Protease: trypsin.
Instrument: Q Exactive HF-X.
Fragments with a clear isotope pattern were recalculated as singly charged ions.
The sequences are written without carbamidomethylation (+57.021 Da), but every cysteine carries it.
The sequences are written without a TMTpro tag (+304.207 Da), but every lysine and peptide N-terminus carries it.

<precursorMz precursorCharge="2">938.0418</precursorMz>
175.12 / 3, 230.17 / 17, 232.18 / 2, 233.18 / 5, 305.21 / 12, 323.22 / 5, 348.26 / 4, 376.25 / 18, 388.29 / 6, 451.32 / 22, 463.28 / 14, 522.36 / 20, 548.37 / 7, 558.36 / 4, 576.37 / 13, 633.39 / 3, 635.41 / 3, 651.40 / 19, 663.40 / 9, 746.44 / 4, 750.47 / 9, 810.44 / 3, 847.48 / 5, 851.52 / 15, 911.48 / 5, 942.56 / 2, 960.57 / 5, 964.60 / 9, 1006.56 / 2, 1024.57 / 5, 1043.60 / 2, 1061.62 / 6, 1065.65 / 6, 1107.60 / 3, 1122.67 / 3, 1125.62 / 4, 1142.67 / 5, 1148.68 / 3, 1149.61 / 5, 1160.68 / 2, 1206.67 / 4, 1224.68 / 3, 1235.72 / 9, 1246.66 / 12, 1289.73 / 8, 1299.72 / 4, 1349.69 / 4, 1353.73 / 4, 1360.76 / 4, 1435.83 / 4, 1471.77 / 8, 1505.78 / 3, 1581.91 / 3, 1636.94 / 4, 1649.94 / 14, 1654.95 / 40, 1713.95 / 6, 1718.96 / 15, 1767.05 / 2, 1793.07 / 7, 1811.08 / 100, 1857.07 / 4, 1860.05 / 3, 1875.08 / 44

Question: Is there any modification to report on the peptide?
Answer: Yes. Reportable: oxidation on M5.

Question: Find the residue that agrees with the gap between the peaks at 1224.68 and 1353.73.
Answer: The peaks are 129.05 apart, matching glutamate (E) with residue mass 129.04.

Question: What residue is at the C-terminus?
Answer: That is lysine (K).

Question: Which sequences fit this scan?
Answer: ASISM(+15.99)TLTVEAK, probability 99%

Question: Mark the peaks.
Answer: y1 451.32, y2 522.36, y3 651.40, y4 750.47, y5 851.52, y6 964.60, y7 1065.65, y9 1299.72, b1 376.25, b2 463.28, b3 576.37, b4 663.40, b5 810.44, b6 911.48, b7 1024.57, b8 1125.62, b9 1224.68, b10 1353.73, y3-H2O 633.39, y8-CH4SO 1148.68, y9-CH4SO 1235.72, y11-CH4SO 1435.83, b3-H2O 558.36, b5-CH4SO 746.44, b6-CH4SO 847.48, b7-CH4SO 960.57, b7-H2O 1006.56, b8-CH4SO 1061.62, b8-H2O 1107.60, b9-CH4SO 1160.68, b9-H2O 1206.67, b10-CH4SO 1289.73, b11-CH4SO 1360.76, a1 348.26, a3 548.37, a4 635.41, precursor 1875.08, cleaved tag 305.21

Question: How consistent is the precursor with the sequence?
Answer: Calculated m/z: 938.0413; error: +0.6 ppm.

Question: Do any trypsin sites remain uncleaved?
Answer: Missed sites: 0.